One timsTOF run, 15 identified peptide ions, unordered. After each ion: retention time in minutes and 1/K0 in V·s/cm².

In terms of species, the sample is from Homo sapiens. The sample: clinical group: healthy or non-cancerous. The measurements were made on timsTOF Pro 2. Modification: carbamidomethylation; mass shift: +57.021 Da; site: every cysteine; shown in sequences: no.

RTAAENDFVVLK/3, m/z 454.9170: 16.2 min, 1/K0 0.764
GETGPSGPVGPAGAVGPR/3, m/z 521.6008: 12.6 min, 1/K0 0.808
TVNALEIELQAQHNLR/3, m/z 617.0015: 25.5 min, 1/K0 0.871
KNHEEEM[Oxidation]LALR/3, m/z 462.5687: 7.4 min, 1/K0 0.752
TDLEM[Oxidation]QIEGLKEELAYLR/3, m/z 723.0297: 38.2 min, 1/K0 0.918
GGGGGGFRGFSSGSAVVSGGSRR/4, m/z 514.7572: 12.6 min, 1/K0 0.808
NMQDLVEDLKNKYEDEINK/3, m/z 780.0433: 32.8 min, 1/K0 0.927
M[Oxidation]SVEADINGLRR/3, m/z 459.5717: 15.6 min, 1/K0 0.743
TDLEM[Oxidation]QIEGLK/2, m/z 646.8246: 25.3 min, 1/K0 0.924
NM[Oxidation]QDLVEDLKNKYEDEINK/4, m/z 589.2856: 27.6 min, 1/K0 0.801
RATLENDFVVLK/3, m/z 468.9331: 21.9 min, 1/K0 0.756
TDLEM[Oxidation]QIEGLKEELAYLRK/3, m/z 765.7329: 34.9 min, 1/K0 0.957
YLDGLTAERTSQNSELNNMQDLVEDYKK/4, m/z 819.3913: 29.5 min, 1/K0 1.000
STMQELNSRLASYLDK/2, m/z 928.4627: 29.6 min, 1/K0 1.115
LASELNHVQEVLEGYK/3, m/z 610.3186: 28.9 min, 1/K0 0.777